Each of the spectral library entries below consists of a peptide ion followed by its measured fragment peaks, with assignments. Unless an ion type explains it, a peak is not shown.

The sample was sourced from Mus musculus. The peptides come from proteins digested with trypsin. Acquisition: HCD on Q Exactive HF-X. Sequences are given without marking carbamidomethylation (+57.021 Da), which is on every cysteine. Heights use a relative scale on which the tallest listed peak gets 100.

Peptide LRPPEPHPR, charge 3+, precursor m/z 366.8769
102.0556 10 immonium E
110.0718 29 immonium H
175.1197 31 y_1
195.1135 6 internal PP
205.1194 13 y_3^2
207.1243 12 internal PH-CO
232.6514 5 b_4^2
235.1195 36 internal PH
253.1654 40 b_2-NH3
253.6452 77 y_4^2
255.1454 10 y_2-NH3
270.1927 33 b_2
272.1717 100 y_2
324.1544 7 internal PPE
360.8739 14 p-H2O^3
409.2295 30 y_3
415.2191 10 y_7^2
506.2838 65 y_4
565.3472 35 a_5
593.3408 67 b_5
690.3925 8 b_6
Confidence: 99%